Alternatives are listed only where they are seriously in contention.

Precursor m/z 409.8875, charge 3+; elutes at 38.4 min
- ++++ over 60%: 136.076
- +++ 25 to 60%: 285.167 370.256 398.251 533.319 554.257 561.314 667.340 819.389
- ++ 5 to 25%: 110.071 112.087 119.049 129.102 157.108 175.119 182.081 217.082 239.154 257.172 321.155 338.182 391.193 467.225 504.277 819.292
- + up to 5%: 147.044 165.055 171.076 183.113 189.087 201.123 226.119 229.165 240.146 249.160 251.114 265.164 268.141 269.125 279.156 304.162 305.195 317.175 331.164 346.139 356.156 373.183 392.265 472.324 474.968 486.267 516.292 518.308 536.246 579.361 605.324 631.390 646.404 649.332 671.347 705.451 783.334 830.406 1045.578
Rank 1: RQLYLSERY 99%
PTMs: none
Molecular formula: C55H86N16O16
Cleavages seen: 7 of 8
Taxon: Homo sapiens
Order not fixed by the main ion series: R1-Q2
Peak annotations: 182.081 = y1+, 338.182 = y2+, 467.225 = y3+, 554.257 = y4+, 667.340 = y5+, 830.406 = y6+, 285.167 = b2+, 398.251 = b3+, 561.314 = b4+, 321.155 = y2-NH3+, 536.246 = y4-H2O+, 649.332 = y5-H2O+, 268.141 = b2-NH3+, 257.172 = a2+, 370.256 = a3+, 533.319 = a4+, 183.113 = int. LS-H2O, 189.087 = int. SE-CO, 201.123 = int. LS, 217.082 = int. SE, 373.183 = int. SER, 486.267 = int. LSER, 112.087 = Imm-R-NH3, 136.076 = Imm-Y

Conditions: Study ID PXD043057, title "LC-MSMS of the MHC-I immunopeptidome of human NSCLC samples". The sample originates from Homo sapiens. Recorded for this sample: material: lung tumor tissue; clinical group: non-small cell lung carcinoma; extract: MHC class I immunoprecipitation (W6/32), eluted peptides. These are peptides measured without any protease digest. Instrument: orbitrap.